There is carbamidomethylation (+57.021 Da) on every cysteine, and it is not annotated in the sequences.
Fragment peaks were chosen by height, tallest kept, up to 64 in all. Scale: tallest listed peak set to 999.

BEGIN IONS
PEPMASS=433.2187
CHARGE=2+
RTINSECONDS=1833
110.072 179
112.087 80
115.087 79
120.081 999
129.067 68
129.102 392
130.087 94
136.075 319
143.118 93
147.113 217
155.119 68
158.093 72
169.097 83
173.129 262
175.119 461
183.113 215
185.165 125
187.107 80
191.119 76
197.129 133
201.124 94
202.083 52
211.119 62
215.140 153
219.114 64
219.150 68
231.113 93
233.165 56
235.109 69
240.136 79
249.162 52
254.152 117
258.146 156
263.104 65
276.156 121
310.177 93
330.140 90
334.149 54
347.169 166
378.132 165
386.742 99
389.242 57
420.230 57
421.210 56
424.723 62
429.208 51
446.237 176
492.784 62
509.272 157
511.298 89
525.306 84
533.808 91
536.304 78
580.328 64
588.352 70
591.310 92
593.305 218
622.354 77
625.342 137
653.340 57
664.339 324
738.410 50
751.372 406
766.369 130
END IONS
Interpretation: VDDFIEK (0.75); alternatively LSM[+15.9949]EIEK (0.10)
The fragments do not clearly separate these candidates.
Precursor neutral mass: 864.423 Da
Ions assigned, taking the likeliest candidate:
F immonium 120.08
y1-H2O 129.10
y1 147.11
int(DDF) 378.13
y2-H2O 258.15
y6 766.37
y2 276.16
y1-NH3 130.09
a2 187.11
y4 536.30
y3 389.24

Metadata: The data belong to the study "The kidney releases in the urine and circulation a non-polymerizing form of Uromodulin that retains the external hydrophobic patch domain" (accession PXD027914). The analysed material came from Homo sapiens. Recorded for this sample: material: urine; method: Orbitrap Exploris 480, FAIMS 3 compensation voltages, 180 min gradient. Proteolysis: trypsin. Spectra were acquired by HCD fragmentation.